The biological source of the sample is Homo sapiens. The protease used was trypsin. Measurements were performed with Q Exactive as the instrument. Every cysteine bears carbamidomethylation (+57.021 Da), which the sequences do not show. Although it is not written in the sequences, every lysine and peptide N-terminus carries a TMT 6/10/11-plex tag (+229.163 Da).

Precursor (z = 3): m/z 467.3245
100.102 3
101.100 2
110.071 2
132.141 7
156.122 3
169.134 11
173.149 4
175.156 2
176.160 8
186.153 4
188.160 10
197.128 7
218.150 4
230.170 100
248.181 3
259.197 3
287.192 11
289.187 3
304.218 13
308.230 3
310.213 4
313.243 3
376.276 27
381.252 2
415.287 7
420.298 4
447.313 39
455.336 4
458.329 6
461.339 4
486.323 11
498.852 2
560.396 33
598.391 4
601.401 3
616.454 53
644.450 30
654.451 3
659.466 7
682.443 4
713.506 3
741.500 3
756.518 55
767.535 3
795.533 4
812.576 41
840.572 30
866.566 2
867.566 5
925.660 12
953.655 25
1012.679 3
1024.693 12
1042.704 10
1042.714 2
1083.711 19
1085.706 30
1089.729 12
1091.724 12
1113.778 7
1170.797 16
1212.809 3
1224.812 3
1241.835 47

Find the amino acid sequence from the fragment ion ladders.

Precursor m/z = 467.3245, charge = 3+, neutral mass = 1398.952 Da.

The y-ion series, read from the C-terminus, with a start of 19.018 (water plus a proton):
y1 376.276: +357.258 = K(+229.16)
y2 447.313: +71.037 = A
y3 560.396: +113.083 = L/I
y4 659.466: +99.070 = V
y5 756.518: +97.052 = P
y6 1113.778: +357.260 = K(+229.16)
Difference between MH+ and the last y ion: 286.18 = G with the terminal +229.16

The b ladder begins at 1.007 (a proton) and is read from the N-terminus:
b1 287.192: +286.185 = G with the terminal +229.16
b2 644.450: +357.258 = K(+229.16)
b3 741.500: +97.050 = P
b4 840.572: +99.072 = V
b5 953.655: +113.083 = L/I
b6 1024.693: +71.038 = A
What remains between the final b ion and the whole peptide (MH+, less water)? 357.26 = K(+229.16)

The matched peptide is GKPVLAK, calculated mass 1398.953 Da. The steps do not tell L from I, so the letters chosen there are not shown by the ladders.

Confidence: secure, 99%
Peak assignments:
internal PV-CO 169.134
internal PV 197.128
tag ion 230.170
a1+ 259.197
b1+ 287.192
internal PVL 310.213
y1+ 376.276
internal PVLA 381.252
y2+ 447.313
y3+ 560.396
a2+ 616.454
b2+ 644.450
y4+ 659.466
a3+ 713.506
b3+ 741.500
y5+ 756.518
a4+ 812.576
b4+ 840.572
a5+ 925.660
b5+ 953.655
b6+ 1024.693
y6+ 1113.778